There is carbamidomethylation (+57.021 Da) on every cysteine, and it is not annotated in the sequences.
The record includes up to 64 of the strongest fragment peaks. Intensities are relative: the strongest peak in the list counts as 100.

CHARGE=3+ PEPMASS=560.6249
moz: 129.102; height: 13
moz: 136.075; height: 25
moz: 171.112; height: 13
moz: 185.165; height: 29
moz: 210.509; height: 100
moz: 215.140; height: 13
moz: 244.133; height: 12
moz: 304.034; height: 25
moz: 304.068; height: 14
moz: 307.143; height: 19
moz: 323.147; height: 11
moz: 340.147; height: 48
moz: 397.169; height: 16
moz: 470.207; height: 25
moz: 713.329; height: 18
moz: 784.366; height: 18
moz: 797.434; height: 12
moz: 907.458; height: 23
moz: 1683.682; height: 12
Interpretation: IVANHYVVASGVYCK
Estimated confidence: probable, 90%
Modifications: only the fixed ones
Formula: C76H118N20O21S
Monoisotopic mass: 1678.8501 Da
Error: +1.6 ppm
Bond coverage: 5 of 14
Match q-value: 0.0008
Taxon: Toxoplasma gondii
Observed mass: 1678.853 Da
What each peak is: [(129.10, "y1-H2O+"), (136.08, "imm(Y)"), (185.17, "a2+"), (307.14, "y2+"), (323.15, "internal ANH"), (470.21, "y3+"), (713.33, "y6+"), (784.37, "y7+"), (797.43, "b7+")]

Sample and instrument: Species sampled: Toxoplasma gondii. The study characterizes a predicted protein phosphatase 2A complex (PP2A-2) and Daughter Cell Scaffold proteins needed for cytokinetic abscission in Toxoplasma gondii tachyzoites. Co-immunoprecipitation of epitope-tagged PP2A-A2 (myc) and PP2A-C2 (Ty) from conditional knockdown strains, with the parental DiCre strain as control, was analysed by mass spectrometry to find interacting partners, in one biological replicate; the soluble input fraction was also analysed. The protease here was trypsin. The mass spectrometer was Q Exactive HF.